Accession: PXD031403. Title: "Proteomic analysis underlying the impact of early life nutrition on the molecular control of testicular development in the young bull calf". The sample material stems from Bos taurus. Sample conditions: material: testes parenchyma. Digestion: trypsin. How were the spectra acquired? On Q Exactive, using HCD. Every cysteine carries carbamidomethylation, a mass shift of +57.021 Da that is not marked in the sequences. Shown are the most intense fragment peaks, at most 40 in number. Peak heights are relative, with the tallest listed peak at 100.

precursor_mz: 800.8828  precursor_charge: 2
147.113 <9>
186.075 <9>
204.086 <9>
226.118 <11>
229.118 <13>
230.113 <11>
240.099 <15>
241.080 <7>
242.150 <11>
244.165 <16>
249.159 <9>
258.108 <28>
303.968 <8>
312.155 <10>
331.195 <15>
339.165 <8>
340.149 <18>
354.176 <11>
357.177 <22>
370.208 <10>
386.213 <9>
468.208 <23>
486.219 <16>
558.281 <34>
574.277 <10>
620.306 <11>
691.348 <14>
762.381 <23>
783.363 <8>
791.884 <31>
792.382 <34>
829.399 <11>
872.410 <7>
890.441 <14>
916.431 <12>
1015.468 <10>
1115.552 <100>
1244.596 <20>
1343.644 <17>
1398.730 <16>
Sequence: QEVEPQQAAGTMSPK
P(correct): 0.99
Elemental formula: C66H109N19O25S
Share of listed intensity explained: 75%
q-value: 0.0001
Species: Bos taurus
Measured neutral mass: 1599.751 Da
Order not shown by the fragments: Q1-E2, P5-Q6, G10-M12
Peaks accounted for:
- 147.11: y1
- 244.17: y2
- 331.20: y3
- 620.31: y6
- 691.35: y7
- 762.38: y8
- 890.44: y9
- 1115.55: y11
- 558.28: y11²⁺
- 1244.60: y12
- 258.11: b2
- 357.18: b3
- 486.22: b4
- 240.10: b2-H2O
- 241.08: b2-NH3
- 339.17: b3-H2O
- 340.15: b3-NH3
- 468.21: b4-H2O
- 230.11: a2
- 791.88: prec-H2O²⁺
- 226.12: internal-PQ
- 229.12: internal-EV
- 354.18: internal-PQQ
- 792.38: prec-H2O²⁺ iso1